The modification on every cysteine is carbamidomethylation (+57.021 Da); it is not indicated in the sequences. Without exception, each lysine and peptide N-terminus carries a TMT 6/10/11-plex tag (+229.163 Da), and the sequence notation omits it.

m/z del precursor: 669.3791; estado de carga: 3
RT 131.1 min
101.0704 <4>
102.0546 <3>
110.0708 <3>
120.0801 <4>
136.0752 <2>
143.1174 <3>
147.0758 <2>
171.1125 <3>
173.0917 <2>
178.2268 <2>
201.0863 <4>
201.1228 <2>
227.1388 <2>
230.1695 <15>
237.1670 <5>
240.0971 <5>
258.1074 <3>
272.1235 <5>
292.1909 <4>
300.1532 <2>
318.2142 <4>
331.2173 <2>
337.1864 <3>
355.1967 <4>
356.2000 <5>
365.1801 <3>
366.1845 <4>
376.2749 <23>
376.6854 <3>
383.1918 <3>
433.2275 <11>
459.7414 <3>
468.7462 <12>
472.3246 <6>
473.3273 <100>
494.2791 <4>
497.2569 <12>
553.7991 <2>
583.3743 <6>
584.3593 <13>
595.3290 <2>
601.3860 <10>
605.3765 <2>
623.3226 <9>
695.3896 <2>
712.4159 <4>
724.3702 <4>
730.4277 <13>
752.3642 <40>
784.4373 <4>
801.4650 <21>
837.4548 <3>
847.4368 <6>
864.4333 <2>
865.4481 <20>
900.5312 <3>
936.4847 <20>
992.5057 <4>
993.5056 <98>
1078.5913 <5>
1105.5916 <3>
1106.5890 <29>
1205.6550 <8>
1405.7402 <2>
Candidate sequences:
- TYEEIAGLVAEQPK [very strong, 99%]
PTMs: only the fixed ones
Precursor error: +0.9 ppm
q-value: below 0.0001
Protein's organism: Felis catus
Order not shown by the fragments: none
Matched peaks:
101.0704 <4> Q immonium
102.0546 <3> E immonium
110.0708 <3> ?
120.0801 <4> ?
136.0752 <2> Y immonium
143.1174 <3> internal-GL-CO
147.0758 <2> ?
171.1125 <3> internal-GL
173.0917 <2> internal-AE-CO
178.2268 <2> ?
201.0863 <4> internal-AE
201.1228 <2> ?
227.1388 <2> ?
230.1695 <15> whole tag
237.1670 <5> y2++
240.0971 <5> internal-EQ-H2O
258.1074 <3> internal-EQ
272.1235 <5> ?
292.1909 <4> ?
300.1532 <2> internal-VAE
318.2142 <4> ?
331.2173 <2> b1
337.1864 <3> ?
355.1967 <4> ?
356.2000 <5> ?
365.1801 <3> ?
366.1845 <4> ?
376.2749 <23> y1
376.6854 <3> ?
383.1918 <3> ?
433.2275 <11> ?
459.7414 <3> ?
468.7462 <12> ?
472.3246 <6> ?
473.3273 <100> y2
494.2791 <4> b2
497.2569 <12> ?
553.7991 <2> ?
583.3743 <6> y3-H2O
584.3593 <13> y3-NH3
595.3290 <2> a3
601.3860 <10> y3
605.3765 <2> ?
623.3226 <9> b3
695.3896 <2> ?
712.4159 <4> y4-H2O
724.3702 <4> a4
730.4277 <13> y4
752.3642 <40> b4
784.4373 <4> y5-NH3
801.4650 <21> y5
837.4548 <3> a5
847.4368 <6> b5-H2O
864.4333 <2> ?
865.4481 <20> b5
900.5312 <3> y6
936.4847 <20> b6
992.5057 <4> ?
993.5056 <98> b7
1078.5913 <5> a8
1105.5916 <3> ?
1106.5890 <29> b8
1205.6550 <8> b9
1405.7402 <2> b11

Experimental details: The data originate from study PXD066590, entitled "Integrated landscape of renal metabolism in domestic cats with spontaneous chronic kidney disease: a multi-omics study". organism=Felis catus. Proteolysis: trypsin. Instrument used: Orbitrap Fusion Lumos.